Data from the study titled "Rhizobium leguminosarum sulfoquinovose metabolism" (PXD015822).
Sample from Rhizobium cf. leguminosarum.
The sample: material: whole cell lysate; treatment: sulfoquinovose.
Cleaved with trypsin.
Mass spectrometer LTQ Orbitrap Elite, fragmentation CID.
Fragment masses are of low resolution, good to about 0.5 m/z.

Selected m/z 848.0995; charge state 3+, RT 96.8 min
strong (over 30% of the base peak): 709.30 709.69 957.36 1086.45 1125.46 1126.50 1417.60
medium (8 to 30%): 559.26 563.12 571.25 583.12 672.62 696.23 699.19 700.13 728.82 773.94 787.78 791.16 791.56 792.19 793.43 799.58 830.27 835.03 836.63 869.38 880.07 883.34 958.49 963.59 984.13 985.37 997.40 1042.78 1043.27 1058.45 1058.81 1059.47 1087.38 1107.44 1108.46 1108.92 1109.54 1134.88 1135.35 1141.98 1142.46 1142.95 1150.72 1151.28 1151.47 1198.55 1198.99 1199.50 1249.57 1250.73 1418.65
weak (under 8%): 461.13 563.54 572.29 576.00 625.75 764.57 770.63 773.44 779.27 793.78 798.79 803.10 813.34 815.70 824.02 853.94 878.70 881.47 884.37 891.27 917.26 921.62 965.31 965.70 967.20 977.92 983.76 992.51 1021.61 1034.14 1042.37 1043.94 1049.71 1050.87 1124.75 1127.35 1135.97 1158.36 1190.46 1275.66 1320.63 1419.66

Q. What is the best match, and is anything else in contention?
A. ELAIKPDMVQPAYEDPADWIIK
Posterior probability: 0.99

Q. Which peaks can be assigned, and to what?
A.
* 709.30 = y12²⁺
* 1125.46 = b10
* 1086.45 = y9
* 957.36 = y8
* 1417.60 = y12
* 1418.65 = y12 isotope
* 1107.44 = b10-H2O
* 958.49 = y8 isotope
* 1108.46 = b10-H2O isotope
* 1087.38 = y9 isotope
* 1058.81 = y18²⁺
* 997.40 = b9
* 1150.72 = y20²⁺
* 1249.57 = y10
* 559.26 = y4
* 563.12 = b10²⁺
* 1250.73 = y10 isotope
* 728.82 = b13²⁺
* 1320.63 = y11
* 773.44 = y13²⁺
* 992.51 = b18²⁺

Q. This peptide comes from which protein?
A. IMP dehydrogenase (A4A59_06730, A0A154IS23, Rhizobium leguminosarum), residues 438 to 459 (not unique: other genes encoding it, 17).

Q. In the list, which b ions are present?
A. b9, b10, b13 and b18.

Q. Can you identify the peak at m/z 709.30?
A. The peak at m/z 709.30 is assigned to y12²⁺, which represents the last 12 residues (PAYEDPADWIIK), charge 2+.

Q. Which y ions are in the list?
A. y4, y8, y9, y10, y11, y12, y13, y18 and y20.